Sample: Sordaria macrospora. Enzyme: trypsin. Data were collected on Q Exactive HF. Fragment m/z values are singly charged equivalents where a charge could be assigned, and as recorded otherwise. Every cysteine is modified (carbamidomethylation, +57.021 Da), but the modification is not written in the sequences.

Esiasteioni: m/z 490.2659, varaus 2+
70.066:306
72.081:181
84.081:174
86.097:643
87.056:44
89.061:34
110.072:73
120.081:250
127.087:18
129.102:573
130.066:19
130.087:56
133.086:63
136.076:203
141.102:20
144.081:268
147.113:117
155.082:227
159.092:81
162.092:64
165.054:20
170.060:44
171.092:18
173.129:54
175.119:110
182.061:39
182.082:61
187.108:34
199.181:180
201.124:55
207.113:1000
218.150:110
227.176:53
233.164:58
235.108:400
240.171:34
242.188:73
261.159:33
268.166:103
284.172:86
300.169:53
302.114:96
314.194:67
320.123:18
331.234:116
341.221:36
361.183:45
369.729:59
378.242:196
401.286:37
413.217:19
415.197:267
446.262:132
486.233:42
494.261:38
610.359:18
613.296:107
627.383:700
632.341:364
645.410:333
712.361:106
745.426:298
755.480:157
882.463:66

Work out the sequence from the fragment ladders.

Since the precursor at m/z 490.2659 has charge 2+, its neutral mass is 978.517 Da.

y-ion series, C-terminus onward, starting at 19.018 (water plus a proton):
y1 147.113: +128.095 = K
y2 218.150: +71.037 = A
y3 331.234: +113.084 = L/I
y4 446.262: +115.028 = D
y5 632.341: +186.079 = W
y6 745.426: +113.085 = L/I
MH+ - last y ion: 234.10 = a gap that could be A + Y, or F + S, or H + P

Reading, N- to C-terminus: (234.10 Da)LWDLAK (unresolved stretches are given as masses). L is written for L/I.

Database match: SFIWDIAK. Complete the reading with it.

234.10 = SF (calculated 234.100)
Calculated mass 978.517 Da; observed 978.517 Da.

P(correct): 0.99
What each peak is: [(207.113, "a2"), (86.097, "imm(L/I)"), (129.102, "y1-H2O"), (235.108, "b2"), (632.341, "y5"), (745.426, "y6"), (415.197, "internal IWD"), (120.081, "imm(F)"), (84.081, "imm(K-NH3)"), (446.262, "y4"), (147.113, "y1"), (331.234, "y3"), (218.150, "y2"), (159.092, "imm(W)"), (130.087, "y1-NH3"), (201.124, "y2-NH3"), (486.233, "internal WDIA")]